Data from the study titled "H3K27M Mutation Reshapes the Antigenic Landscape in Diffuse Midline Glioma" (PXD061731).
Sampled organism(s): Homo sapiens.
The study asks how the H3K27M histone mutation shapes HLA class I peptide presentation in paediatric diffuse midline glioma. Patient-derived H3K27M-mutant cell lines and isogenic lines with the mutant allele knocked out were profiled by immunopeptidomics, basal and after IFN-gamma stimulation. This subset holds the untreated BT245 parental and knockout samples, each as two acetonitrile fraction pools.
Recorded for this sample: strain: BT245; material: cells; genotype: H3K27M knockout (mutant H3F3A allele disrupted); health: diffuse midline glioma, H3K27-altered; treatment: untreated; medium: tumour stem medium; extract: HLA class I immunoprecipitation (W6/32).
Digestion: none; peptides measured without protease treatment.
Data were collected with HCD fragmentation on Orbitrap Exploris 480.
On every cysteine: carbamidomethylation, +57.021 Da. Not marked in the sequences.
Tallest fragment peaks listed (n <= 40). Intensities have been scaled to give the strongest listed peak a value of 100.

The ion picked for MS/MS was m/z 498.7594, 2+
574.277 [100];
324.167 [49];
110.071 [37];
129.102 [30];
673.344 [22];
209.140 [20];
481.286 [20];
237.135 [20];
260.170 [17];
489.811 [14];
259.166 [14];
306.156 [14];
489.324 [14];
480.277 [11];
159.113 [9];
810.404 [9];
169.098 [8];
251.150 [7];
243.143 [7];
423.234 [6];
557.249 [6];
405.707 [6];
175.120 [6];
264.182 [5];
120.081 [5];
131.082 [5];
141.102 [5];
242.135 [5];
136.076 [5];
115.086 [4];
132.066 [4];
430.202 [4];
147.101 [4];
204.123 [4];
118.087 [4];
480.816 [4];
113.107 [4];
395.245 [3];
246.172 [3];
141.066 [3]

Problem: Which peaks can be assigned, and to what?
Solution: y1 = 175.120, y5 = 574.277, y6 = 673.344, y7 = 810.404, y7^2 = 405.707, b3 = 324.167, b4 = 423.234, y5-17 = 557.249, b2-18 = 169.098, b3-18 = 306.156, a2 = 159.113, internal VH-28 = 209.140, internal VH = 237.135, immonium H = 110.071

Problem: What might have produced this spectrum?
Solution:
* SVHVPGMNR - very high